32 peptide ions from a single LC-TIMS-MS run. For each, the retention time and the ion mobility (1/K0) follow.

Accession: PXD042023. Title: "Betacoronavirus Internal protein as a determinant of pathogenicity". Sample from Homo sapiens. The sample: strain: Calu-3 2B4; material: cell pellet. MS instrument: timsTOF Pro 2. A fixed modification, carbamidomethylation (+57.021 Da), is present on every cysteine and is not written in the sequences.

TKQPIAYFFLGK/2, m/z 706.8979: 40.4 min, 1/K0 1.011
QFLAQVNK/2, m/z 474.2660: 21.0 min, 1/K0 0.822
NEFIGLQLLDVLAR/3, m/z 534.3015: 56.5 min, 1/K0 0.844
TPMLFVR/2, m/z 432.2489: 33.0 min, 1/K0 0.807
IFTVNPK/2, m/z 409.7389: 21.2 min, 1/K0 0.791
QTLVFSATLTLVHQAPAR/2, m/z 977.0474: 42.4 min, 1/K0 1.278
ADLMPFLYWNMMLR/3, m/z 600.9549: 57.0 min, 1/K0 0.886
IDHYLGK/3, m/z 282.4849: 11.3 min, 1/K0 0.675
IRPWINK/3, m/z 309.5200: 17.4 min, 1/K0 0.684
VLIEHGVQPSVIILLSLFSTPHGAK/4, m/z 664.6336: 53.1 min, 1/K0 0.957
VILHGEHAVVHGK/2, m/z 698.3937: 10.1 min, 1/K0 1.037
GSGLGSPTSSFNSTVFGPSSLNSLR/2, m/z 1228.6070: 45.5 min, 1/K0 1.279
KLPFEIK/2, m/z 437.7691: 27.6 min, 1/K0 0.821
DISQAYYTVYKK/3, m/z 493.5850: 28.9 min, 1/K0 0.791
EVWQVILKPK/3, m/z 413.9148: 35.9 min, 1/K0 0.736
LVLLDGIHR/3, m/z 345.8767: 32.5 min, 1/K0 0.720
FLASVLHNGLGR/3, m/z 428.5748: 32.8 min, 1/K0 0.788
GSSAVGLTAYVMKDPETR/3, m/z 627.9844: 35.0 min, 1/K0 0.902
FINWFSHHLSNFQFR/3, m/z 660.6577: 42.7 min, 1/K0 0.913
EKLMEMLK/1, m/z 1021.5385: 40.0 min, 1/K0 1.236
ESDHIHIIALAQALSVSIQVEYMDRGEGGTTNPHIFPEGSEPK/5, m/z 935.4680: 50.3 min, 1/K0 1.148
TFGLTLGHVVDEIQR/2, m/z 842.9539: 42.0 min, 1/K0 1.103
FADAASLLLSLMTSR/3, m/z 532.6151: 57.3 min, 1/K0 0.879
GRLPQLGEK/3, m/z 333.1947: 15.5 min, 1/K0 0.663
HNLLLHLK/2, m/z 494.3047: 18.9 min, 1/K0 0.856
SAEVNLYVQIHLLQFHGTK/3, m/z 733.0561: 42.2 min, 1/K0 0.997
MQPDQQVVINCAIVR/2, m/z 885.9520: 36.3 min, 1/K0 1.099
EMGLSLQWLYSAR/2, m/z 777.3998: 50.0 min, 1/K0 1.042
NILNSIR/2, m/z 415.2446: 21.1 min, 1/K0 0.774
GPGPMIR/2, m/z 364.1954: 16.0 min, 1/K0 0.766
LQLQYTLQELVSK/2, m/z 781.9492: 46.9 min, 1/K0 1.081
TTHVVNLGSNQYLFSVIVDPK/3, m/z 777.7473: 45.8 min, 1/K0 1.039